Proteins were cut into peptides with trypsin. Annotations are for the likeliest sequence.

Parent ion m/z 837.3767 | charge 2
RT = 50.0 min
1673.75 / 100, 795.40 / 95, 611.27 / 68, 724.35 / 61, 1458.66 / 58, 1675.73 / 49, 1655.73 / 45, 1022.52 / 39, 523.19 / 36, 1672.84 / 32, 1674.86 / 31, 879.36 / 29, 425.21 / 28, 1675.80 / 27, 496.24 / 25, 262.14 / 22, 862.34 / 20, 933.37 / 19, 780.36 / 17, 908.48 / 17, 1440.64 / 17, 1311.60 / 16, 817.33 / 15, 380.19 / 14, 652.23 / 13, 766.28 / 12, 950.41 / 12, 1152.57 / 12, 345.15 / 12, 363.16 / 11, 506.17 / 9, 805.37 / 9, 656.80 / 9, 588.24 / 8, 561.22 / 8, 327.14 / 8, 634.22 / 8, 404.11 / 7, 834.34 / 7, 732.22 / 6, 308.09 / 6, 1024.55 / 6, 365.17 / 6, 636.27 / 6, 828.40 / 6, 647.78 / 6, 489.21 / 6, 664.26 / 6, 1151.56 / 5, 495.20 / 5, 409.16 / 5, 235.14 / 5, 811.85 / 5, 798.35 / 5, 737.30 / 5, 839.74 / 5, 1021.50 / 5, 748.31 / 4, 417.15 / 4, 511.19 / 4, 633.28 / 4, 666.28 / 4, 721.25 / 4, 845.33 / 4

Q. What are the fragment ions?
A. b3-H2O (345.15), b3 (363.16), y3 (425.21), a4 (495.20), y4 (496.24), b4-NH3 (506.17), b4 (523.19), y5 (611.27), b5-H2O (634.22), y11-NH3 2+ (647.78), b5 (652.23), y6 (724.35), b6 (766.28), y13 2+ (780.36), y7 (795.40), b7-NH3 (862.34), b7 (879.36), y8 (908.48), b8-NH3 (933.37), b8 (950.41), y9 (1022.52), y10 (1151.56), y11 (1311.60), y12-H2O (1440.64), y12 (1458.66), precursor (1673.75)

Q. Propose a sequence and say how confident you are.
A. NTFC[Carbamidomethyl]ENLALDAYSR (0.99)

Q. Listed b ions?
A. b3, b4, b5, b6, b7 and b8.

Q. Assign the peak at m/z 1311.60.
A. The ion y11 accounts for m/z 1311.60: the last 11 residues (CENLALDAYSR), charge 1+.

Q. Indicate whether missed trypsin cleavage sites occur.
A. No, none.